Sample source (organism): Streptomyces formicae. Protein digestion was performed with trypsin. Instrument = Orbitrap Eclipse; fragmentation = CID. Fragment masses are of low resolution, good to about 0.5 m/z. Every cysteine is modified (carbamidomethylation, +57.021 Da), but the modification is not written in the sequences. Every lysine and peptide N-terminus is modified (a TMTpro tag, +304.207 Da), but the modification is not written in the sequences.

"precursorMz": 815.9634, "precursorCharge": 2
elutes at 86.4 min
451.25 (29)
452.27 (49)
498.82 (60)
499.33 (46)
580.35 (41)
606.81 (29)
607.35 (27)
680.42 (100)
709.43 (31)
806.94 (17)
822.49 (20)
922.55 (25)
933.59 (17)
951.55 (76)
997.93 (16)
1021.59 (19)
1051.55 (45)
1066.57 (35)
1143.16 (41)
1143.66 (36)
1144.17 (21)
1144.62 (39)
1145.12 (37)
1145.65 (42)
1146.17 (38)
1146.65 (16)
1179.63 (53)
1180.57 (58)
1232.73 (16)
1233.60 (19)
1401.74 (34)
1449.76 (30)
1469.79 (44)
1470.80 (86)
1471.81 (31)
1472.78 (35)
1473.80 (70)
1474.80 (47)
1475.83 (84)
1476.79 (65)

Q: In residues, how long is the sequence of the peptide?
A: Residue count: 8.

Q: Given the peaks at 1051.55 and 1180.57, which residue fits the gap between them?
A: The residue matching the gap of 129.02 is glutamate (E), residue mass 129.04.

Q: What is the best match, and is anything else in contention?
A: FLDELEEK, 99%

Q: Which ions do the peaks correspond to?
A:
451.25 y(1)
452.27 b(1)
580.35 y(2)
680.42 b(3)
709.43 y(3)
806.94 precursor-H2O^2+
822.49 y(4)
922.55 b(5)
933.59 y(5)-H2O
951.55 y(5)
1051.55 b(6)
1066.57 y(6)
1179.63 y(7)
1180.57 b(7)

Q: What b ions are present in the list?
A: b1, b3, b5, b6 and b7.